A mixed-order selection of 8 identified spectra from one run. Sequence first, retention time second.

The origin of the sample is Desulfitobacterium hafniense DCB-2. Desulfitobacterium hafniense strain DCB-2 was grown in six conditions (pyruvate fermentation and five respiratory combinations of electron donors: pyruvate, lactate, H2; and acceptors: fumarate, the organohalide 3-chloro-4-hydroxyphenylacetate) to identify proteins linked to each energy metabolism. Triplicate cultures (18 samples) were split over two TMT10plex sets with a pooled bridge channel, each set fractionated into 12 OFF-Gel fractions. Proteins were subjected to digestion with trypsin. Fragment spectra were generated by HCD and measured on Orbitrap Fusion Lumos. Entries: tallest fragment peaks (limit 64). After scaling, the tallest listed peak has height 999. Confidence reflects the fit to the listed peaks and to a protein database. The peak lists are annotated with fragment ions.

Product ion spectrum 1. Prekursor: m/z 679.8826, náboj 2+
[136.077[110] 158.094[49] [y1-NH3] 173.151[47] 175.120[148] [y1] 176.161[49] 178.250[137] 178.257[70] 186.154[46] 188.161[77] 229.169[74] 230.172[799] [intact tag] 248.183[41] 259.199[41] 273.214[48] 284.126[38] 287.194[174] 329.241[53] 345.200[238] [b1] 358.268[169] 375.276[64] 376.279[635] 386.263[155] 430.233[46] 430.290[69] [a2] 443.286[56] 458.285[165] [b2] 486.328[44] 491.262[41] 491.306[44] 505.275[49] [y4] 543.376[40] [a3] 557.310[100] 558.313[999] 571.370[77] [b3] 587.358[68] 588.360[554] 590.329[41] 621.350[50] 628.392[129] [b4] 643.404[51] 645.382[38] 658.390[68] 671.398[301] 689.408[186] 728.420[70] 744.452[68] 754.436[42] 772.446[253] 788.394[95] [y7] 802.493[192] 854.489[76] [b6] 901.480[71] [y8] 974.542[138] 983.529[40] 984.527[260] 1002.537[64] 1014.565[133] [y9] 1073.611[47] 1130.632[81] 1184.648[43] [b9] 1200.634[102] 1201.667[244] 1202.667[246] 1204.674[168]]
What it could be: {"[+229.1629]-DLLGPETTQR": 0.99}
Retention time: 72.3 min

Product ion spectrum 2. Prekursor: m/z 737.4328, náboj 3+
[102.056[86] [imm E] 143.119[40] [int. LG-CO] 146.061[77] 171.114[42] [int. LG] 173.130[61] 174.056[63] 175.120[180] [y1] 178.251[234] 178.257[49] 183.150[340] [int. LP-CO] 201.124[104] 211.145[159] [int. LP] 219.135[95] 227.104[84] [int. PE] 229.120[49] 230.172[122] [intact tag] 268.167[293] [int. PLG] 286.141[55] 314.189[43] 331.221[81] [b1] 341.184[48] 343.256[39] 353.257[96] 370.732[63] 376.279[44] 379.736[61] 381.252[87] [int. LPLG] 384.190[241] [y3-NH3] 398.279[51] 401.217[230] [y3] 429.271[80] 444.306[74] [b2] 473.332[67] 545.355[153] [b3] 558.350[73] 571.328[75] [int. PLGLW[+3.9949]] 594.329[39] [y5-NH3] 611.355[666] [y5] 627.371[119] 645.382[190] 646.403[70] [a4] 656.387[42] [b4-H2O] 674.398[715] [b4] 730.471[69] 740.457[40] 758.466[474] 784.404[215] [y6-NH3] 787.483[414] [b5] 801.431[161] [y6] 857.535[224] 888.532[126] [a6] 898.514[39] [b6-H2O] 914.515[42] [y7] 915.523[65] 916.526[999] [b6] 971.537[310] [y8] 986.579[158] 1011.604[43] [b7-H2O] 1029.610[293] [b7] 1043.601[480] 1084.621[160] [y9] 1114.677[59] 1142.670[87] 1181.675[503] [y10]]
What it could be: {"[+229.1629]-TLTELELPLGLW[+3.9949]PLPER": 0.90}
Retention time: 127.8 min

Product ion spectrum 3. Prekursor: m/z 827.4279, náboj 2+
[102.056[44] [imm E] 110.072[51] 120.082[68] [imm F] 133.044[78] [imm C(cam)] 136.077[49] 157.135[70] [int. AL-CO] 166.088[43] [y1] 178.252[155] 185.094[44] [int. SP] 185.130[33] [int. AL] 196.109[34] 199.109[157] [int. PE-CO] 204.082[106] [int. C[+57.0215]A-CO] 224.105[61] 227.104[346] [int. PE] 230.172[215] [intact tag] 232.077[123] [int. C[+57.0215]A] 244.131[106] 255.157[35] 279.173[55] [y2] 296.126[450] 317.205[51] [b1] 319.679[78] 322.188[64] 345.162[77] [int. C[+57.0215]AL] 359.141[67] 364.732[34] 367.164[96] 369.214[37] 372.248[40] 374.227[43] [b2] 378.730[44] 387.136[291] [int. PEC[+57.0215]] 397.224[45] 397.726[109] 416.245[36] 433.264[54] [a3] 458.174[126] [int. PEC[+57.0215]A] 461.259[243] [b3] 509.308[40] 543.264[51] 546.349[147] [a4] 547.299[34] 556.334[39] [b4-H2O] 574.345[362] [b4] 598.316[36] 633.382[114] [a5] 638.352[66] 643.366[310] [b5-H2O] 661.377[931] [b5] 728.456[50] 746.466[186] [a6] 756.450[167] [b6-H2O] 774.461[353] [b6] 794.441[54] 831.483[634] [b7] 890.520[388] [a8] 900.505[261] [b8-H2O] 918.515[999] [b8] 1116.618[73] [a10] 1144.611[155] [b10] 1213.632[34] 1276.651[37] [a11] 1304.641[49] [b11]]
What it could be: {"[+229.1629]-SGSLSIGSPEC[+57.0215]ALF": 0.99}
Retention time: 111.5 min

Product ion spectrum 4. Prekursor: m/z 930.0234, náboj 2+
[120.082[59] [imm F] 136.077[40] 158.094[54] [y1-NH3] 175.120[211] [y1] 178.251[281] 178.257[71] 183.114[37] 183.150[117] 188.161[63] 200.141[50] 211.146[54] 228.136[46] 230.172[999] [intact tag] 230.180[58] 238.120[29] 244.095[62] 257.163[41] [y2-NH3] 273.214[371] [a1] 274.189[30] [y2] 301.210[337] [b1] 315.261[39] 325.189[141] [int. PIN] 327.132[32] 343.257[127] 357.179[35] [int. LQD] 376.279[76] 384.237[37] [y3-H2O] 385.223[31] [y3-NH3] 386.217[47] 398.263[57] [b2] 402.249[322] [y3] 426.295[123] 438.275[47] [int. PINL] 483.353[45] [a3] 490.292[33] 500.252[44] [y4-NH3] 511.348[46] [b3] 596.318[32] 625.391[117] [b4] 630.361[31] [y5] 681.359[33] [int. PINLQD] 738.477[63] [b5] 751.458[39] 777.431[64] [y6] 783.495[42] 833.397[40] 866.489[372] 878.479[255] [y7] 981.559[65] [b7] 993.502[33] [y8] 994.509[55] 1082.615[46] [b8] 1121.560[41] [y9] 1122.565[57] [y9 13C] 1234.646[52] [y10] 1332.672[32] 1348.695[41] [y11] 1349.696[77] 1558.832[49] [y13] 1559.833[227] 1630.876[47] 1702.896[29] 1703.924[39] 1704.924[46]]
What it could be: {"[+229.1629]-APINLQDTFLN[+0.9840]QVR": 0.99}
Retention time: 106.6 min

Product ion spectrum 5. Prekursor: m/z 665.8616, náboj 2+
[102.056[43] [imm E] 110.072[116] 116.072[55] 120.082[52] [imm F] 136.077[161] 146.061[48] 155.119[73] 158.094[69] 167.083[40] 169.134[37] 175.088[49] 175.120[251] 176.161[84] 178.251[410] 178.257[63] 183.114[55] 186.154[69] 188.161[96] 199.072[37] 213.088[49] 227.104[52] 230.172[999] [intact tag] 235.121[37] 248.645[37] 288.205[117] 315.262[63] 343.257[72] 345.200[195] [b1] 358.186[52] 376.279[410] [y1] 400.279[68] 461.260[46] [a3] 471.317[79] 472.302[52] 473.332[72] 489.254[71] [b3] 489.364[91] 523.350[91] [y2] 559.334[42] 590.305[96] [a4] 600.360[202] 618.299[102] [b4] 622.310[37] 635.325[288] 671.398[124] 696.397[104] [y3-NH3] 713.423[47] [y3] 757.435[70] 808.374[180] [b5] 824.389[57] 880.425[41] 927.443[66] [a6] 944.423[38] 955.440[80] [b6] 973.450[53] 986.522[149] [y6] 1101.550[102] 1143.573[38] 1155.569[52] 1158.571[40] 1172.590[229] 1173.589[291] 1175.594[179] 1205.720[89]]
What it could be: {"[+229.1629]-DGSEW[+3.9949]FK[+229.1629]": 0.90}
Retention time: 80.4 min

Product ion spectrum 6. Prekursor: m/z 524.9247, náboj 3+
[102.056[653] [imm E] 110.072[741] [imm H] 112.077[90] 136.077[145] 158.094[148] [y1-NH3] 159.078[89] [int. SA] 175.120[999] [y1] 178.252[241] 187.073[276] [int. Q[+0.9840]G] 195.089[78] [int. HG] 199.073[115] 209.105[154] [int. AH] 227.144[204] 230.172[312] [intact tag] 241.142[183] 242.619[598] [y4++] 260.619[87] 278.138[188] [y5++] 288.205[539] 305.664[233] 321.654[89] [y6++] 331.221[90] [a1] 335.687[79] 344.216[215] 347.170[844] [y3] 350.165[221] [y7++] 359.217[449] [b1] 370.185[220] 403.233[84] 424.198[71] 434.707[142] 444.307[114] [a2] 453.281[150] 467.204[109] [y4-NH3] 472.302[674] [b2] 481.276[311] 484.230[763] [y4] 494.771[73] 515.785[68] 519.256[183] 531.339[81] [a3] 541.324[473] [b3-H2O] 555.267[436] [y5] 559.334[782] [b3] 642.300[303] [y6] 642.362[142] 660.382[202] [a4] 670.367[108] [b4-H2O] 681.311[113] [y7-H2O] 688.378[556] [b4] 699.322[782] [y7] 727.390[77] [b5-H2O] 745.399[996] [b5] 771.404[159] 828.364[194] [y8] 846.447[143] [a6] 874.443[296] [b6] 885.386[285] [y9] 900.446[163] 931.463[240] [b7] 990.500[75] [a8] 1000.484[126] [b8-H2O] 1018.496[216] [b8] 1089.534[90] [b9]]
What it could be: {"[+229.1629]-ELSQ[+0.9840]GEGSAHGDR": 0.99}
Retention time: 44.7 min

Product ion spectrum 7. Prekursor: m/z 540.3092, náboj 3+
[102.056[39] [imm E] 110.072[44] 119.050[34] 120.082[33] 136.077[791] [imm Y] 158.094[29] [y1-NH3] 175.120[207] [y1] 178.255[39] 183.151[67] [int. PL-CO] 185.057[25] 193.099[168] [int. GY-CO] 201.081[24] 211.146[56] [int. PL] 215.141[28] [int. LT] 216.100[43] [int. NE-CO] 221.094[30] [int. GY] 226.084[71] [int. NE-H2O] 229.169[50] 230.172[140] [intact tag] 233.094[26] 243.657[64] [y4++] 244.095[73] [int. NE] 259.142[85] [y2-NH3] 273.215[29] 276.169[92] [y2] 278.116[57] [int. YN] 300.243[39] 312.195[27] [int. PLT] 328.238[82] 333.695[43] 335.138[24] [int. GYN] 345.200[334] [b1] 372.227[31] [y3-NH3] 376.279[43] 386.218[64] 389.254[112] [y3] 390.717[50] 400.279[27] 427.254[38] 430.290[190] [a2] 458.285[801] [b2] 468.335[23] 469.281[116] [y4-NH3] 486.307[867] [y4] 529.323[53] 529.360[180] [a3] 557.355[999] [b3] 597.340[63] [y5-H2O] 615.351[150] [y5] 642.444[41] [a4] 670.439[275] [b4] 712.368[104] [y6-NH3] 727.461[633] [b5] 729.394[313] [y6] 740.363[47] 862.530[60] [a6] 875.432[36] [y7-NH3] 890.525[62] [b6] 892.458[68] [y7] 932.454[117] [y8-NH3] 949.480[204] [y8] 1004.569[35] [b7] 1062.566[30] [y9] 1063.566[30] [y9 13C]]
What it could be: {"[+229.1629]-DLVLGYNEPLTR": 0.99}
Retention time: 92.2 min

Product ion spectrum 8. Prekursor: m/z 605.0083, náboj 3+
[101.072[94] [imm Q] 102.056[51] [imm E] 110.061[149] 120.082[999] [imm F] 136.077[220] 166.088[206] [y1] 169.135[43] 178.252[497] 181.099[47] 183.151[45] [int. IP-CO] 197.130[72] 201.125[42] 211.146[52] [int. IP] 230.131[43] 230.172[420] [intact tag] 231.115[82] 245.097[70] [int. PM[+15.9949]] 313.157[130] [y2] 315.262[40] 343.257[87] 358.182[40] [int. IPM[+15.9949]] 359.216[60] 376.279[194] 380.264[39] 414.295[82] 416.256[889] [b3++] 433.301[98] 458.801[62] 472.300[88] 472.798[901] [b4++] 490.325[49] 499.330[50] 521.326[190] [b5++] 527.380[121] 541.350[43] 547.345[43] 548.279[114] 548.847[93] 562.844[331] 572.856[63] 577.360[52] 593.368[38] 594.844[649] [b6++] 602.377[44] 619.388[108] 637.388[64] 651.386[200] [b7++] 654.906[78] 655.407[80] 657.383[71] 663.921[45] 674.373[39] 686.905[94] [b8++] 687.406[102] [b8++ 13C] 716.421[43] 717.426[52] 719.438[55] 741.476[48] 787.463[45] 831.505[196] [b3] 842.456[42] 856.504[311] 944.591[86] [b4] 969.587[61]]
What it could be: {"[+229.1629]-K[+229.1629]EDIPM[+15.9949]LAQFF": 0.98}
Retention time: 115.4 min